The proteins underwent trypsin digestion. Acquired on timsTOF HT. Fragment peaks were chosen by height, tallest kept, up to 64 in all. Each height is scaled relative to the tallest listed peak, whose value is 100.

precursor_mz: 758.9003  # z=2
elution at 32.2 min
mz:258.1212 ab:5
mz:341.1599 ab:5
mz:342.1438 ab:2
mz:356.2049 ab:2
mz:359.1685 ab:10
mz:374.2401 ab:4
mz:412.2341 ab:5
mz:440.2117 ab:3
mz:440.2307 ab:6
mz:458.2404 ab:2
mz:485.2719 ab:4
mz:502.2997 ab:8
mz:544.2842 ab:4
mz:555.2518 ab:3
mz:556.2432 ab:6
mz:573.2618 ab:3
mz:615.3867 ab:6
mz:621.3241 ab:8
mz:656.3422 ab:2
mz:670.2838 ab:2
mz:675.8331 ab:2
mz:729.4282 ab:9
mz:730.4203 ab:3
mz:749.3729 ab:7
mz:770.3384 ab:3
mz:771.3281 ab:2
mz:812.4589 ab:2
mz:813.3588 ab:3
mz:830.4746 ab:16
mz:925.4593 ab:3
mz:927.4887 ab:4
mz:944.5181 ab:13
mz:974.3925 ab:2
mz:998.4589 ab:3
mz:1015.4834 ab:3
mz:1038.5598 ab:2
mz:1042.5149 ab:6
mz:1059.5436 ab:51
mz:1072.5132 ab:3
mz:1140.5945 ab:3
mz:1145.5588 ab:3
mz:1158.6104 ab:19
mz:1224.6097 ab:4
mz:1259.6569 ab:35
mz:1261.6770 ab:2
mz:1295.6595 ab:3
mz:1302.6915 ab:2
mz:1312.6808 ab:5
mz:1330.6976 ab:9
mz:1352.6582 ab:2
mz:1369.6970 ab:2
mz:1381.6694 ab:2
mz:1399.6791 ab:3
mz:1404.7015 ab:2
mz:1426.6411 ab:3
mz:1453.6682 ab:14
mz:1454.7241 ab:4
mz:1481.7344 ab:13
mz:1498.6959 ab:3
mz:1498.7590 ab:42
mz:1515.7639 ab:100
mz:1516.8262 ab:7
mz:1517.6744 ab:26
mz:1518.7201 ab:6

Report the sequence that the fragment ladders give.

The precursor sits at m/z 758.9003 with charge 2+, so the neutral mass is 1515.786 Da.

With water plus a proton (19.018) as the starting point, the y ladder from the C-terminus reads:
y(n) 374.2401: +355.2223 = an open gap
y(n) 502.2997: +128.0596 = Q
y(n) 615.3867: +113.0870 = L/I
y(n) 729.4282: +114.0415 = N
y(n) 830.4746: +101.0464 = T
y(n) 944.5181: +114.0435 = N
y(n) 1059.5436: +115.0255 = D
y(n) 1158.6104: +99.0668 = V
y(n) 1259.6569: +101.0465 = T
y(n) 1330.6976: +71.0407 = A
From: last y ion; to: whole peptide (MH+); difference: 186.10 = W

b series, N-terminal residue first, counted from a proton (1.007):
b2 258.1212: +257.1139 = possibly A + W, or E + Q (order not shown)
b3 359.1685: +101.0473 = T
b4 458.2404: +99.0719 = V
b5 573.2618: +115.0214 = D
b(n) 1015.4834: +442.2216 = an open gap

Partial sequence: WATVDNTNLQ[gap 355.2223]. Each L may be isoleucine.

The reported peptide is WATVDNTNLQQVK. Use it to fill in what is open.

The gap of 355.2223 is QVK, calculated 355.222.
The whole peptide comes to 1515.768 Da, against 1515.786 measured.

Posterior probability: 99%
Peak labels: 374.2401 is y3; 502.2997 is y4; 615.3867 is y5; 729.4282 is y6; 830.4746 is y7; 944.5181 is y8; 1059.5436 is y9; 1158.6104 is y10; 1259.6569 is y11; 1330.6976 is y12; 258.1212 is b2; 359.1685 is b3; 458.2404 is b4; 573.2618 is b5; 1015.4834 is b9; 485.2719 is y4-NH3; 812.4589 is y7-H2O; 927.4887 is y8-NH3; 1042.5149 is y9-NH3; 1140.5945 is y10-H2O; 621.3241 is y11-H2O++; 1312.6808 is y12-H2O; 341.1599 is b3-H2O; 440.2307 is b4-H2O; 555.2518 is b5-H2O; 670.2838 is b6-NH3; 770.3384 is b7-H2O; 771.3281 is b7-NH3; 998.4589 is b9-NH3; 1352.6582 is b12-H2O